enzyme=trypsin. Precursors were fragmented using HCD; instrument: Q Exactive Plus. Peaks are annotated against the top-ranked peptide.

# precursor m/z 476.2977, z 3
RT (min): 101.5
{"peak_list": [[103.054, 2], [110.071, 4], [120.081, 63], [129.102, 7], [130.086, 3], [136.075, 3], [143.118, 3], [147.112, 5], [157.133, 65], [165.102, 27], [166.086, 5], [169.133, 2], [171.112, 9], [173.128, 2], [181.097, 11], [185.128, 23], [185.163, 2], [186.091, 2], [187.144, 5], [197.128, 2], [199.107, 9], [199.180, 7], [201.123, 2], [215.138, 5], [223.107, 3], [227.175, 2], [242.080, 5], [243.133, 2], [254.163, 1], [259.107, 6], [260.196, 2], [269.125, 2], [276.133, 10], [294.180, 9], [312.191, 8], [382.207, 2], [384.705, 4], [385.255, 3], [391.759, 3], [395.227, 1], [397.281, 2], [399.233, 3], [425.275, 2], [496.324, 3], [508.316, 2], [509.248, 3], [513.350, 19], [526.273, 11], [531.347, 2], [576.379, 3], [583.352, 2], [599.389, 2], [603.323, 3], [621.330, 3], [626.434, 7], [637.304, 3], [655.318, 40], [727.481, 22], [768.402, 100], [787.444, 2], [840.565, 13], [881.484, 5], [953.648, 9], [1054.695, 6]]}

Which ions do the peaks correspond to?
147.11 = y1 | 260.20 = y2 | 513.35 = y4 | 626.43 = y5 | 727.48 = y6 | 840.57 = y7 | 953.65 = y8 | 1054.70 = y9 | 576.38 = y10(2+) | 276.13 = b2 | 129.10 = y1-18 | 130.09 = y1-17 | 496.32 = y4-17 | 259.11 = b2-17 | 294.18 = int(PTL-18) | 312.19 = int(PTL) | 425.28 = int(PTLL) | 120.08 = F immonium

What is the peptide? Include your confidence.
FQPTLLTLPRIK (confidence 0.99)